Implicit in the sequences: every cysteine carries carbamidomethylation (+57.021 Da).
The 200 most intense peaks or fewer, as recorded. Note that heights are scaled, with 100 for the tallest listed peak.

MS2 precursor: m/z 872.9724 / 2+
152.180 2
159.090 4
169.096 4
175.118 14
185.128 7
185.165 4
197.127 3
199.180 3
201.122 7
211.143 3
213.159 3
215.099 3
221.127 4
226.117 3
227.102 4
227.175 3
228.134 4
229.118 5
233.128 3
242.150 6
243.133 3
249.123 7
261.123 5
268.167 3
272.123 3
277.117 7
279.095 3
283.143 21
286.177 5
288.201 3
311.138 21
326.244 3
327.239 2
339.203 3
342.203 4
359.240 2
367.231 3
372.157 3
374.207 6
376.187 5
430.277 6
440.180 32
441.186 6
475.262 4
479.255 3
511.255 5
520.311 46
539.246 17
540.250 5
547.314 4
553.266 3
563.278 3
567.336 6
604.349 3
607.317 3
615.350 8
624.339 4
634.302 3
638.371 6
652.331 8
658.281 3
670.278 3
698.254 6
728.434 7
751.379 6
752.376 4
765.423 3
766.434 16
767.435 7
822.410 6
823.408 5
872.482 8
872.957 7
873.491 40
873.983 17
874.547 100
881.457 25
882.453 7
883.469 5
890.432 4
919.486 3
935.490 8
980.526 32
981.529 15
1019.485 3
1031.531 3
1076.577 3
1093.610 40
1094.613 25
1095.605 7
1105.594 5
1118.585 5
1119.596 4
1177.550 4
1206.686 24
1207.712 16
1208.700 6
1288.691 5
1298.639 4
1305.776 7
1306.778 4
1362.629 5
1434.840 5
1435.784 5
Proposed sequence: YFEVILVDQAHAAIR
Chance of being right: 0.99
Monoisotopic mass: 1743.9308 Da | Precursor mass error: -0.3 ppm | Bonds covered: 13 of 14 | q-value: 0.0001 | Neutral mass: 1743.930 Da | Stretches of unproven order: Y1-F2
Identified fragments:
175.118 → y(1)+
288.201 → y(2)+
359.240 → y(3)+
430.277 → y(4)+
567.336 → y(5)+
638.371 → y(6)+
766.434 → y(7)+
881.457 → y(8)+
980.526 → y(9)+
1093.610 → y(10)+
547.314 → y(10)++
1206.686 → y(11)+
1305.776 → y(12)+
311.138 → b(2)+
440.180 → b(3)+
539.246 → b(4)+
652.331 → b(5)+
765.423 → b(6)+
1076.577 → y(10)-NH3+
1298.639 → b(11)-NH3+
283.143 → a(2)+
511.255 → a(4)+
624.339 → a(5)+
185.128 → internal-AI
185.165 → internal-VI-CO
199.180 → internal-IL-CO
201.122 → internal-EV-CO
213.159 → internal-VI
227.175 → internal-IL
229.118 → internal-EV
249.123 → internal-FE-CO
277.117 → internal-FE
326.244 → internal-VIL
342.203 → internal-EVI
376.187 → internal-FEV
441.186 → b(3)+ isotope
540.250 → b(4)+ isotope
767.435 → y(7)+ isotope
882.453 → y(8)+ isotope
981.529 → y(9)+ isotope
1094.613 → y(10)+ isotope
1306.778 → y(12)+ isotope

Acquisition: The biological material was derived from Nicotiana benthamiana. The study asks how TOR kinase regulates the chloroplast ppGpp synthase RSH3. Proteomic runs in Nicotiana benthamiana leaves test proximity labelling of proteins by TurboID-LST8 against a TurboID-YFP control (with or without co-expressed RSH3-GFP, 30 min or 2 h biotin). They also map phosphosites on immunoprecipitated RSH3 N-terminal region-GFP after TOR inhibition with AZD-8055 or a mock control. Sample conditions: material: leaf; treatment: biotin labelling; time: 2 h; extract: streptavidin enrichment of biotinylated proteins. Proteolytic enzyme: trypsin. The measurements used Q Exactive as the mass spectrometer and HCD for fragmentation.